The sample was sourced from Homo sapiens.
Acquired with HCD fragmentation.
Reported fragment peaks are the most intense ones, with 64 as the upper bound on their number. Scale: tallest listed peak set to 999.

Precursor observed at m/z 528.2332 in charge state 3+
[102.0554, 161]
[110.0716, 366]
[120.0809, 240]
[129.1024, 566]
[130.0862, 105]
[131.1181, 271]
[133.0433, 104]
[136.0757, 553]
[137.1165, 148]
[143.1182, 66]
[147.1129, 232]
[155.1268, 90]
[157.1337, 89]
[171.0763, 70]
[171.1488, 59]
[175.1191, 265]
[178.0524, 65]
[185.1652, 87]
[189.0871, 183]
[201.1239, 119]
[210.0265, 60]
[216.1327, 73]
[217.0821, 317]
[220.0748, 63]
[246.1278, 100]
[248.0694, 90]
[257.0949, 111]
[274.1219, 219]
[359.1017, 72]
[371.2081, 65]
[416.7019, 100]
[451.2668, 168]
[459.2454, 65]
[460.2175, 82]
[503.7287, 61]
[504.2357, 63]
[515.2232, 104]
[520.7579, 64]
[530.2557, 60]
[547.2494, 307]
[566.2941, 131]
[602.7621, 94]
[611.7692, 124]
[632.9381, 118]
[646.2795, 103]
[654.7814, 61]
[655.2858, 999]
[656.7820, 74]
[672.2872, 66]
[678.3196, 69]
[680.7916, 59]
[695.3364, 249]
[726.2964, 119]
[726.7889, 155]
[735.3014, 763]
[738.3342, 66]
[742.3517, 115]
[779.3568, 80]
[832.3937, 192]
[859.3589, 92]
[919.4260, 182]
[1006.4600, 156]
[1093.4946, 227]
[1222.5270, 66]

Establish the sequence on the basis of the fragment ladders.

Since the precursor at m/z 528.2332 has charge 3+, its neutral mass is 1581.678 Da.

Take water plus a proton (19.018) as the start and read the y series from the C-terminus:
y1 175.1191: +156.1013 = R
y3 451.2668: +276.1477 = a gap consistent with L/I + Y
y4 566.2941: +115.0273 = D
y5 695.3364: +129.0423 = E
y6 832.3937: +137.0573 = H
y7 919.4260: +87.0323 = S
y8 1006.4600: +87.0340 = S
y9 1093.4946: +87.0346 = S
y10 1222.5270: +129.0324 = E
MH+ - last y ion: 360.16 = an open gap

These singly charged ions give only part of the sequence: <gap 360.16>ESSSHED<gap 276.1477>R.

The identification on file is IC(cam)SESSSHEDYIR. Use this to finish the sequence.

IC(cam)S weighs 360.147, for the gap of 360.16.
YI weighs 276.147, for the gap of 276.1477.
The peptide's calculated mass is 1581.673 Da.

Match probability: 0.99
Fragment annotation:
102.0554: imm E
110.0716: imm H
133.0433: imm C(cam)
136.0757: imm Y
175.1191: y1
189.0871: internal SE-CO
217.0821: internal SE
220.0748: internal C(cam)S-CO
246.1278: a2
248.0694: internal C(cam)S
274.1219: b2
416.7019: y6²⁺
451.2668: y3
460.2175: y7²⁺
503.7287: y8²⁺
547.2494: y9²⁺
566.2941: y4
602.7621: y10-H2O²⁺
611.7692: y10²⁺
646.2795: y11-H2O²⁺
655.2858: y11²⁺
695.3364: y5
726.2964: y12-H2O²⁺
726.7889: y12-NH3²⁺
735.3014: y12²⁺
832.3937: y6
919.4260: y7
1006.4600: y8
1093.4946: y9
1222.5270: y10